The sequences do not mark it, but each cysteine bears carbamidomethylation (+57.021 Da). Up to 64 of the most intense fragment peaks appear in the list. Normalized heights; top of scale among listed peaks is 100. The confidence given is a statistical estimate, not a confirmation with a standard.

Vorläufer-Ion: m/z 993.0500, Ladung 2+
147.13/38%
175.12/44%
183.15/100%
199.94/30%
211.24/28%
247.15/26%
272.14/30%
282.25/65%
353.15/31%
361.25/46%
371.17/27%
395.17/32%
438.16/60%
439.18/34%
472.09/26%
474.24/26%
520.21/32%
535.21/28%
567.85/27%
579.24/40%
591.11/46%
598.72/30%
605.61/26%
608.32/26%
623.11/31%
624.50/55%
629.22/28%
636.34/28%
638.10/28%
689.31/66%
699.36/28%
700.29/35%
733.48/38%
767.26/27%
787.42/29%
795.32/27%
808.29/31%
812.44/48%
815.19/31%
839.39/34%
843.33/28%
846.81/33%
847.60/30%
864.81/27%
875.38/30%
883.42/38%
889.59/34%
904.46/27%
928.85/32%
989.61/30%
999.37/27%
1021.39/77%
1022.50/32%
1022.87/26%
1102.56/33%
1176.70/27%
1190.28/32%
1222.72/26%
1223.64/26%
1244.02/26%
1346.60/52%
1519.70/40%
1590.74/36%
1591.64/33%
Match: LAPIASSENLNSVSQLITK
Posterior probability: 0.99
Calculated mass: 1984.0841 Da; Precursor mass error: +0.7 ppm; Backbone bonds with an ion: 10 of 18; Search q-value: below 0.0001; Source protein: protein-glutamate O-methyltransferase (Tery_4228, Q10WZ5); Location: 35-53; Precursor neutral mass: 1984.085 Da; Order taken from the database: L1-P3, S6-N9, S12-V13, S14-Q15, I17-T18
Assignments:
147.13  y1
361.25  y3
474.24  y4
689.31  y6
875.38  y8
989.61  y9
1102.56  y10
1519.70  y14
1590.74  y15
282.25  b3
395.17  b4
883.42  b9
535.21  b6-H2O
1591.64  y15 iso1

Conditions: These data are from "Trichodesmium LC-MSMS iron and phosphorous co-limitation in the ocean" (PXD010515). In terms of species, the sample is from Trichodesmium erythraeum IMS101. Sample conditions: strain: IMS101. Proteins were proteolysed with trypsin. The instrument used was Orbitrap Fusion. Fragments were measured at unit resolution, so match them within 0.5 m/z.